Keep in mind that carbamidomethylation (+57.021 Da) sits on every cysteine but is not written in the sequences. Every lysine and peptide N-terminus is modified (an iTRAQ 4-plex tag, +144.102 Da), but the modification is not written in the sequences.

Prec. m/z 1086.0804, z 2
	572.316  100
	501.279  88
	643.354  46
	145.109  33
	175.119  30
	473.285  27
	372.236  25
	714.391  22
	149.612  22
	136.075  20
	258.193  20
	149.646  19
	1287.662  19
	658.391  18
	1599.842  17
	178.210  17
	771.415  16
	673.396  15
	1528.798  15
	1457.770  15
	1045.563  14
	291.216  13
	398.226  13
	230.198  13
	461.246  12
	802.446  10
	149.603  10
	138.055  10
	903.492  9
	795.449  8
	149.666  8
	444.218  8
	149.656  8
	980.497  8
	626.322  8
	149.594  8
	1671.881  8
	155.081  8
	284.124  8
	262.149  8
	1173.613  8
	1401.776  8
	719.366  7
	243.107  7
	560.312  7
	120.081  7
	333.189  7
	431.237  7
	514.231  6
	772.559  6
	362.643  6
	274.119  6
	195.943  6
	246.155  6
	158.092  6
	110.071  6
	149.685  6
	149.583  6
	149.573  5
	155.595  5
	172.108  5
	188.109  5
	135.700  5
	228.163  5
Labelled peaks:
y1: 175.119
y2: 262.149
y3: 333.189
y4: 461.246
y5: 560.312
y6: 673.396
y7: 802.446
y8: 903.492
y10: 1045.563
y11: 1173.613
y12: 1287.662
y14: 1457.770
y15: 1528.798
y16: 1599.842
b1: 258.193
b2: 372.236
b3: 501.279
b4: 572.316
b5: 643.354
b6: 714.391
b7: 771.415
y1-17: 158.092
y4-17: 444.218
b5-17: 626.322
a1: 230.198
a3: 473.285
int. NQ: 243.107
whole tag: 145.109
Top candidate: LNEAAAGLNQAATELVQASR - confident, 99%
Formula: C88[13C]3H155N28[15N]O32 | Share of listed intensity explained: 65% | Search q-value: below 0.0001 | Protein match: Talin-1 (Tln1, P26039) | Residues: 1242-1261 | Organism: Mus musculus | Measured neutral mass: 2170.146 Da | Order not shown by the fragments: none

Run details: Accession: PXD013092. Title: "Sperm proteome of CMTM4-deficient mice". The sample comes from Mus musculus. Sample details: material: sperm; itraq mix: Cmtm4 knockout and wild type. For digestion, trypsin was used. The instrument in this experiment was Q Exactive.